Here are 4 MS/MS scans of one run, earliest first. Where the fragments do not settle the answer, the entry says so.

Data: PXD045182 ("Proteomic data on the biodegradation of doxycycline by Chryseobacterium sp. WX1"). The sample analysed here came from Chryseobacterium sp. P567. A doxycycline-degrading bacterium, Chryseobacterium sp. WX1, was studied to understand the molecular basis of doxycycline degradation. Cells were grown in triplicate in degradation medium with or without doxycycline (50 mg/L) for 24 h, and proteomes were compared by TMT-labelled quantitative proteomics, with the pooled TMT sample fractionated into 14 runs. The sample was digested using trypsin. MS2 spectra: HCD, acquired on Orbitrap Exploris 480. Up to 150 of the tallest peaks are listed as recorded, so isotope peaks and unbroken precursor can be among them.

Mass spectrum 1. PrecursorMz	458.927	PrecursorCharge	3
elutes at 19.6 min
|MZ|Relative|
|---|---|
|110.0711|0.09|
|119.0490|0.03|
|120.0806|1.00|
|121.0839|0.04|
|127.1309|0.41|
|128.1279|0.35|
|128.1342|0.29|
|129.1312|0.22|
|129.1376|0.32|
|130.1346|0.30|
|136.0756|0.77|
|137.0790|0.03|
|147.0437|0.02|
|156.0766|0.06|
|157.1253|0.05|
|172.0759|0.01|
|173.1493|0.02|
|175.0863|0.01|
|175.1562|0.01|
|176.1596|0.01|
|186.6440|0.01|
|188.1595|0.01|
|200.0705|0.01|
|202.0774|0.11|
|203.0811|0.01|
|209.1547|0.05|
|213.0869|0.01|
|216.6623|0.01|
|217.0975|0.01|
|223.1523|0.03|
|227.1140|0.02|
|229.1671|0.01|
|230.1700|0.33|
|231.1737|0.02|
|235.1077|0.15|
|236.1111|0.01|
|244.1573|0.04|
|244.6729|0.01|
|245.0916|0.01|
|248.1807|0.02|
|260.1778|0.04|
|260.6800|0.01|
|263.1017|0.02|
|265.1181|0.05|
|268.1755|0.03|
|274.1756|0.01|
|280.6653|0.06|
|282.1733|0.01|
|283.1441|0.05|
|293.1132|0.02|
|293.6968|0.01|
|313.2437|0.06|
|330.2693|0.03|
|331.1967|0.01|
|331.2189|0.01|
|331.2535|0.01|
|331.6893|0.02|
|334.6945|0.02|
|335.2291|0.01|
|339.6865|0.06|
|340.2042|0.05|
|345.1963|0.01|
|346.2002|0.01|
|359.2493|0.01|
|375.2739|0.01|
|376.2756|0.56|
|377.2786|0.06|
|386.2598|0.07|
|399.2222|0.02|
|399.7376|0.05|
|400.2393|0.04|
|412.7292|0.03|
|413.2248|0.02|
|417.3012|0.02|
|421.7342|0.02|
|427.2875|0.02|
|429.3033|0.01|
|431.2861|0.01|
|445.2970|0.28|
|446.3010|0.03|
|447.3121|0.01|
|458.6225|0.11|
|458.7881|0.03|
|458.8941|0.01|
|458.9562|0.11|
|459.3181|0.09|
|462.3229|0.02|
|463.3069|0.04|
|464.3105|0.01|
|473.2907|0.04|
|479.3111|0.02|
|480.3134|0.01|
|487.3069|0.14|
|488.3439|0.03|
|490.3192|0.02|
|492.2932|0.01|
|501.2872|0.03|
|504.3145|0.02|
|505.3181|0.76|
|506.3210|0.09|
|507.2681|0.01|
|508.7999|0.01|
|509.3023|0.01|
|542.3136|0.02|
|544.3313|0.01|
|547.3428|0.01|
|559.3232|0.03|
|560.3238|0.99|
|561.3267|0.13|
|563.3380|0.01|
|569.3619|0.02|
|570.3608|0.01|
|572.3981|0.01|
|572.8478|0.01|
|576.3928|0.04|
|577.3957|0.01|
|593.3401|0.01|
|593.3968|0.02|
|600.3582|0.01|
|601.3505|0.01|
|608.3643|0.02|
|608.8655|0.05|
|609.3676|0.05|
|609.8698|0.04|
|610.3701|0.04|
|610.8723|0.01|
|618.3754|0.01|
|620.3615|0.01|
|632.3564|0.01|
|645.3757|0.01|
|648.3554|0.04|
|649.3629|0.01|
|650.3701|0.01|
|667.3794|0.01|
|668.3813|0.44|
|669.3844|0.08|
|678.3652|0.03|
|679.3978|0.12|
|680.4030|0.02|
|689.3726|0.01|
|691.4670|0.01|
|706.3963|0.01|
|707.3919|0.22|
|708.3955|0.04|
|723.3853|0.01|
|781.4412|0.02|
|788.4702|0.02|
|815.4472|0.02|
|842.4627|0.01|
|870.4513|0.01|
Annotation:
- 376.2756: y1 +K[TMT6plex]
- 505.3181: y2 +E
- 668.3813: y3 +Y
- 334.6945: y3^2+
- 815.4472: y4 +F
- 445.2970: b2 +SK[TMT6plex]
- 223.1523: b2^2+
- 560.3238: b3 +D
- 280.6653: b3^2+
- 707.3919: b4 +F
- 870.4513: b5 +Y
- 359.2493: y1-NH3
- 487.3069: y2-H2O
- 244.1573: y2-H2O^2+
- 650.3701: y3-H2O
- 399.2222: y4-H2O^2+
- 427.2875: b2-H2O
- 542.3136: b3-H2O
- 345.1963: b4-H2O^2+
- 417.3012: a2
- 679.3978: a4
- 842.4627: a5
- 235.1077: internal DF-CO
- 263.1017: internal DF
- 265.1181: internal YE-CO
- 293.1132: internal YE
- 473.2907: internal K[TMT6plex]D
- 620.3615: internal K[TMT6plex]DF
- 120.0806: imm. F
- 136.0756: imm. Y
- 230.1700: cleaved tag
- 127.1309: reporter ion
- 128.1279: reporter ion
- 128.1342: reporter ion
- 129.1312: reporter ion
- 129.1376: reporter ion
- 130.1346: reporter ion
- 121.0839: imm. F 13C
- 137.0790: imm. Y 13C
- 231.1737: cleaved tag 13C
- 236.1111: internal DF-CO 13C
- 377.2786: y1 13C
- 446.3010: b2 13C
- 506.3210: y2 13C
- 561.3267: b3 13C
- 669.3844: y3 13C
- 680.4030: a4 13C
- 708.3955: b4 13C
Putative IDs:
1) SK[TMT6plex]DFYEK[TMT6plex]	strong, 90%
Elemental formula: C58[13C]8H101N11[15N]2O18

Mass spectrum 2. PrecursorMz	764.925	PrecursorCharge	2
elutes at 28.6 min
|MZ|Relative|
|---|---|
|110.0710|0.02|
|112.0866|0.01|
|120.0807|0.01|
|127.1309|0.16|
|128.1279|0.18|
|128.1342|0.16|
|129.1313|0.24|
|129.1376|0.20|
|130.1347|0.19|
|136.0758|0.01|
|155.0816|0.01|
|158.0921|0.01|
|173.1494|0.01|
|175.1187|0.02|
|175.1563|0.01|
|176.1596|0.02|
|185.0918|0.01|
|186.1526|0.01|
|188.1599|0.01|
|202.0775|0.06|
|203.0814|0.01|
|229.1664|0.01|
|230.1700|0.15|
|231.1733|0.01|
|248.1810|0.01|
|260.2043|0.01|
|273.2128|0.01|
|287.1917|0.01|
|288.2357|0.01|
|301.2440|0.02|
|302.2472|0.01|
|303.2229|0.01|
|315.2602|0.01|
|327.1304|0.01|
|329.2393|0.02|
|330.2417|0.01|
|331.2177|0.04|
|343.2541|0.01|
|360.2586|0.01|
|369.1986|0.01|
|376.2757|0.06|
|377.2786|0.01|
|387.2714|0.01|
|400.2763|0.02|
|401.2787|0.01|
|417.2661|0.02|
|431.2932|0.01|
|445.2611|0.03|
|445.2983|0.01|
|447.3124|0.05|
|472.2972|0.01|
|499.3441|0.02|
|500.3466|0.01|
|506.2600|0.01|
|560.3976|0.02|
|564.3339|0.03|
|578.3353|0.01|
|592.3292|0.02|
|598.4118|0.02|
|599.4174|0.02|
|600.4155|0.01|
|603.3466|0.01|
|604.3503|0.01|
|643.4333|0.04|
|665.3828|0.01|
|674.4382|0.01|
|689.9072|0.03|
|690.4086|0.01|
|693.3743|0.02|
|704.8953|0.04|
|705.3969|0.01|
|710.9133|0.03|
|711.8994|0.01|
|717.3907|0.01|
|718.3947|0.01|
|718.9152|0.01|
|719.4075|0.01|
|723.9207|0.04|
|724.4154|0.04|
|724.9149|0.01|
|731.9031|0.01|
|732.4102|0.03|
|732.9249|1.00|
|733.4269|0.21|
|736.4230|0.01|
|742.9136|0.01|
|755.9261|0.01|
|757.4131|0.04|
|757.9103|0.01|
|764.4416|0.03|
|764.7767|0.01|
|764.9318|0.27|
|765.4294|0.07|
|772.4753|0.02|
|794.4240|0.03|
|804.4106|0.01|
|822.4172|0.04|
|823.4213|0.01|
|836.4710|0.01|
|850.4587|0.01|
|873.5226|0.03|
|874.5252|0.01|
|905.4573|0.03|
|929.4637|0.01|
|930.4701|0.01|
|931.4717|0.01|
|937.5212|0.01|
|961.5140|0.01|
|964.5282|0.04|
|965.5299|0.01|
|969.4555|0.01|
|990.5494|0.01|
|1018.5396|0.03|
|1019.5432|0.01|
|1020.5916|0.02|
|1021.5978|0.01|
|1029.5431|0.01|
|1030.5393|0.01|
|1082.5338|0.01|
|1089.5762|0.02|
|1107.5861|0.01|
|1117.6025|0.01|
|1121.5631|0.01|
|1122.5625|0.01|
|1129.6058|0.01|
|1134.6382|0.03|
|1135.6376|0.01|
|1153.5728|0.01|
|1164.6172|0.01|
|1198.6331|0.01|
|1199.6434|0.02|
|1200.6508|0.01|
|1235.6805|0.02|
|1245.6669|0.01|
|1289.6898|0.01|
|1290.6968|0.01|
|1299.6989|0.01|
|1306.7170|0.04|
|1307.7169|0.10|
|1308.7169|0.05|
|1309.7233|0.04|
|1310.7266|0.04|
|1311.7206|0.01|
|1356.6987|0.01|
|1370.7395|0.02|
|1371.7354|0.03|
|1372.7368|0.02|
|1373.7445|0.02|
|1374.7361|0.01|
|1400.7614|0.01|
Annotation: -
Putative IDs: not identified

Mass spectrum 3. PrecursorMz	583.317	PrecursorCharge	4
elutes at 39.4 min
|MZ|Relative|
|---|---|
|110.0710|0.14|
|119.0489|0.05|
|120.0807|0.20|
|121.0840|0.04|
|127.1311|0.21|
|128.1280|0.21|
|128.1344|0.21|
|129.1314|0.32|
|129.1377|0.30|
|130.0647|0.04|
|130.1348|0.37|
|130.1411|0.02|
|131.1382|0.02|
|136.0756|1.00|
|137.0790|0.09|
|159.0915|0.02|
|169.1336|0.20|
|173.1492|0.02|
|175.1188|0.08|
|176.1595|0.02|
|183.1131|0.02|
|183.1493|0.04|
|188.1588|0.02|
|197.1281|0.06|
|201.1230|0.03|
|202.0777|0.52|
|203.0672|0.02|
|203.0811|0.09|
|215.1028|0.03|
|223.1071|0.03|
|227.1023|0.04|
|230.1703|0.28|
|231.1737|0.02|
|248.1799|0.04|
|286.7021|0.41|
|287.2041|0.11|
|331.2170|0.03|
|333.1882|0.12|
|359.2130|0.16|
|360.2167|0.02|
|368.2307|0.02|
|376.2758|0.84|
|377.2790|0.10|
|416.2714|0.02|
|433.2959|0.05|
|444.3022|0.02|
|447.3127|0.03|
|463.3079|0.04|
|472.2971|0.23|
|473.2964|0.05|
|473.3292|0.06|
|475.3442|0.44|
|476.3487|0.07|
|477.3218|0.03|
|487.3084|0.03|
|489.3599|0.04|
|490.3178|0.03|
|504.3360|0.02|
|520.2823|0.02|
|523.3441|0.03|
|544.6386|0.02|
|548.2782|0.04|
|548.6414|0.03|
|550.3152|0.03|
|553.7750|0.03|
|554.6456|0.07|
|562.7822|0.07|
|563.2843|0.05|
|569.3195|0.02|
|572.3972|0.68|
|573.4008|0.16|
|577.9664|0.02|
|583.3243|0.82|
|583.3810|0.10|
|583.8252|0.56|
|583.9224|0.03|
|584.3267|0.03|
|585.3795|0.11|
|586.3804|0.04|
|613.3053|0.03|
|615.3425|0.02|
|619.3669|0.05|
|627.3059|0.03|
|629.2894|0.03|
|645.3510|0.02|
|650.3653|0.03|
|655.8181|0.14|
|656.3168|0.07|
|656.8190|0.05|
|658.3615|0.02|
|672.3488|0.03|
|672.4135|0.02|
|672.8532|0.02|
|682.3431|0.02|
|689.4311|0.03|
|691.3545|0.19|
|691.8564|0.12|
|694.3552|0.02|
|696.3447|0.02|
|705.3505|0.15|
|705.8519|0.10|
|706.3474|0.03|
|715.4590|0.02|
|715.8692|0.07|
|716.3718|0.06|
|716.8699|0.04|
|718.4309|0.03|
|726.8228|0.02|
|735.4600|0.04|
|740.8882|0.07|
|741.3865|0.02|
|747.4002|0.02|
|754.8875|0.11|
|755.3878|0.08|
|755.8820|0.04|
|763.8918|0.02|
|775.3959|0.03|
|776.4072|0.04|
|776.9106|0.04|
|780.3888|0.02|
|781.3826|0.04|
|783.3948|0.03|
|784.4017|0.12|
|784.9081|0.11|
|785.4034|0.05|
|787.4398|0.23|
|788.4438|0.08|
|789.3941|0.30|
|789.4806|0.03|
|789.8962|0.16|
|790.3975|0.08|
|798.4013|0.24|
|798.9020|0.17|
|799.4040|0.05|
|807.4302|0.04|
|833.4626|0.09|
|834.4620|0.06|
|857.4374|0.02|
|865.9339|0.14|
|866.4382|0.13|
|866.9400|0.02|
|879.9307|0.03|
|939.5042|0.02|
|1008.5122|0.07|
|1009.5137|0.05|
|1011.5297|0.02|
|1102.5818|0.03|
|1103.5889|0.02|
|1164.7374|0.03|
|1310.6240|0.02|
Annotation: -
Putative IDs: no reliable match

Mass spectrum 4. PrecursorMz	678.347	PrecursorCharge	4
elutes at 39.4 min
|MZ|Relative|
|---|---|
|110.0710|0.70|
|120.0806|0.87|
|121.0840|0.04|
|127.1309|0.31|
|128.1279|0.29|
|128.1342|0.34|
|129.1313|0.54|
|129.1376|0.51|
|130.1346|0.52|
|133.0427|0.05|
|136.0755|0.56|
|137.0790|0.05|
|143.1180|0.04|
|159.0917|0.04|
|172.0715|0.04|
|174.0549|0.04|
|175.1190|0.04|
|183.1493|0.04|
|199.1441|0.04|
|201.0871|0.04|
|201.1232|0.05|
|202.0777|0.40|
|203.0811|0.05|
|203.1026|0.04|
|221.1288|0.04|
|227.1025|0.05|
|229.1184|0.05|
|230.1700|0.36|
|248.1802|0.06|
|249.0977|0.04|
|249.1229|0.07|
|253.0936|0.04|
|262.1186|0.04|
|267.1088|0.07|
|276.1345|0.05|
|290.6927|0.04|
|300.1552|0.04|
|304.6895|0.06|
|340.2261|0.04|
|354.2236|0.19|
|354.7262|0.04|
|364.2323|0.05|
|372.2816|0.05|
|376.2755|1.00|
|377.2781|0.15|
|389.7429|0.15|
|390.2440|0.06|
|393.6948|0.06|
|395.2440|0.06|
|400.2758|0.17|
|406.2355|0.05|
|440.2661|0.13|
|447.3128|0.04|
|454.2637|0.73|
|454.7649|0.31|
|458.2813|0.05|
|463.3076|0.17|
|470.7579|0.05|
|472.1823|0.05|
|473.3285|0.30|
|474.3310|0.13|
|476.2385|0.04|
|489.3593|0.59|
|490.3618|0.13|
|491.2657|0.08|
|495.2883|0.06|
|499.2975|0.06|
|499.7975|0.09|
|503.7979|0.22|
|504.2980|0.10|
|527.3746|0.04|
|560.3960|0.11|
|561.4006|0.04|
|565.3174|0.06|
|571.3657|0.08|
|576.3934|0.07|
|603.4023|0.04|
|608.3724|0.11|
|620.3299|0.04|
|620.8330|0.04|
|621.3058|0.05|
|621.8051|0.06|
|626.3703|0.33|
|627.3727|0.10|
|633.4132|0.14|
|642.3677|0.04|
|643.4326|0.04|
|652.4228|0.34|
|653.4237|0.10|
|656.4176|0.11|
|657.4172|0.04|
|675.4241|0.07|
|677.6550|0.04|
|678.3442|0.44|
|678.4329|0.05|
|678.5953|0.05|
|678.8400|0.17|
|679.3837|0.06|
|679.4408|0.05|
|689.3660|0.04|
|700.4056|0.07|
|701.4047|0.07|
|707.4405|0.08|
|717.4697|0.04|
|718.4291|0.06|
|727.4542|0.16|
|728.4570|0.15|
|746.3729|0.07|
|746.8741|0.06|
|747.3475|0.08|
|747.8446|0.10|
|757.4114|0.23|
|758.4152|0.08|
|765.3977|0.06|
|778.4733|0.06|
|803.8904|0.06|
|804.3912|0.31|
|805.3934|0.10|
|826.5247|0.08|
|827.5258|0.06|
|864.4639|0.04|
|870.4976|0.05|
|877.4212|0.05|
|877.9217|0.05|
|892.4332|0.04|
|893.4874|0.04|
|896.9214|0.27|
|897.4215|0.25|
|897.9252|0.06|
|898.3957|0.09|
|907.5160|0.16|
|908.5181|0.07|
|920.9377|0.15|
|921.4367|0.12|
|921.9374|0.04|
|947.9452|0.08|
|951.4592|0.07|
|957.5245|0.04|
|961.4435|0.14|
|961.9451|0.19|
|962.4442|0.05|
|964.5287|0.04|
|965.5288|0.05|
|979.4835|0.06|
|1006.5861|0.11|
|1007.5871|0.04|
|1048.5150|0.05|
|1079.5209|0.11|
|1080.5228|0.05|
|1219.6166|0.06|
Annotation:
- 376.2755: y1 +K[TMT6plex]
- 489.3593: y2 +L
- 652.4228: y3 +Y
- 395.2440: y4^2+ +H
- 746.3729: y10^2+
- 877.4212: y12^2+ +FD
- 920.9377: y13^2+ +S
- 400.2758: b2 +[TMT6plex]-GL
- 626.3703: b4 +PE
- 757.4114: b5 +M
- 870.4976: b6 +I
- 957.5245: b7 +S
- 1219.6166: b9 +FD
- 747.3475: b11^2+ +HD[Cation:Na]
- 803.8904: b12^2+ +L
- 896.9214: b14^2+ +AD
- 961.4435: b15^2+ +E
- 372.2816: a2
- 678.3442: precursor^4+
- 201.1232: internal IS
- 227.1025: internal PE
- 249.0977: internal EH-H2O
- 253.0936: internal DH
- 267.1088: internal EH
- 300.1552: internal LAD
- 110.0710: imm. H
- 120.0806: imm. F
- 136.0755: imm. Y
- 230.1700: cleaved tag
- 127.1309: reporter ion
- 128.1279: reporter ion
- 128.1342: reporter ion
- 129.1313: reporter ion
- 129.1376: reporter ion
- 130.1346: reporter ion
- 121.0840: imm. F 13C
- 137.0790: imm. Y 13C
- 377.2781: y1 13C
- 490.3618: y2 13C
- 627.3727: b4 13C
- 653.4237: y3 13C
- 678.5953: precursor^4+ 13C
- 678.8400: precursor^4+ 13C2
- 746.8741: y10^2+ 13C
- 747.8446: b11^2+ 13C
- 758.4152: b5 13C
- 877.9217: y12^2+ 13C
- 897.4215: b14^2+ 13C
- 897.9252: b14^2+ 13C2
- 921.4367: y13^2+ 13C
- 921.9374: y13^2+ 13C2
- 961.9451: b15^2+ 13C
- 962.4442: b15^2+ 13C2
Putative IDs:
1) [TMT6plex]-GLPEMISFDHDLADEHYLK[TMT6plex], carrying a sodium ion in place of a proton (+21.982 Da) at an undetermined site	strong, 90%